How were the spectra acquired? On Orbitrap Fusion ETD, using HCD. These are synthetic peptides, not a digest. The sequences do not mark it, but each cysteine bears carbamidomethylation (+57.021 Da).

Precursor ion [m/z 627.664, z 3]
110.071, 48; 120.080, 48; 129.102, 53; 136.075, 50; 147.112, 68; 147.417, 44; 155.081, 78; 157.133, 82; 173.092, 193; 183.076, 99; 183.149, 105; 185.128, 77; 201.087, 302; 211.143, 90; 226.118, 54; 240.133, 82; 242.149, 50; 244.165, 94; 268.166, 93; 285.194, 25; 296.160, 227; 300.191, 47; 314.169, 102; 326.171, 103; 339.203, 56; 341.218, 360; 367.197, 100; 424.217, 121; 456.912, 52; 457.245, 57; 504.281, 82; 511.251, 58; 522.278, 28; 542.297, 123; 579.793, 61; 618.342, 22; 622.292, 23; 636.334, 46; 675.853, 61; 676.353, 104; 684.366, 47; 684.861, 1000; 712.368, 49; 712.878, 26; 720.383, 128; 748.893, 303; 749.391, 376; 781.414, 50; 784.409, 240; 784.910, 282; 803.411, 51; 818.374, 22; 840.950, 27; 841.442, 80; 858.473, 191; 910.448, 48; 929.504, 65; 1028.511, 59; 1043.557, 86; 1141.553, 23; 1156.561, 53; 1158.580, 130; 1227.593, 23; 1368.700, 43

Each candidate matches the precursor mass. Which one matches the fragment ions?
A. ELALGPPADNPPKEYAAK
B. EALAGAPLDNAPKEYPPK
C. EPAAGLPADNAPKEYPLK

B

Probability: 99%
Identified fragments: y1-H2O = 129.102, imm Y = 136.075, y1 = 147.112, internal AL-CO = 157.133, a2 = 173.092, b2-H2O = 183.076, internal PL-CO = 183.149, internal AL = 185.128, b2 = 201.087, internal PL = 211.143, internal GAP = 226.118, internal LAG = 242.149, y2 = 244.165, b3-H2O = 296.160, b3 = 314.169, internal PLD = 326.171, internal GAPL = 339.203, y3 = 341.218, b4-H2O = 367.197, b5-H2O = 424.217, y4 = 504.281, internal PLDNA = 511.251, y9++ = 522.278, y10++ = 579.793, y11++ = 636.334, y12-H2O++ = 675.853, y12-NH3++ = 676.353, y12++ = 684.861, internal PKEYPP = 712.368, y13++ = 720.383, y14++ = 748.893, y14++ M+1 = 749.391, y15++ = 784.409, y15++ M+1 = 784.910, y16++ = 840.950, y7-NH3 = 841.442, y7 = 858.473, y8 = 929.504, y9 = 1043.557, y10-NH3 = 1141.553, y10 = 1158.580, y12 = 1368.700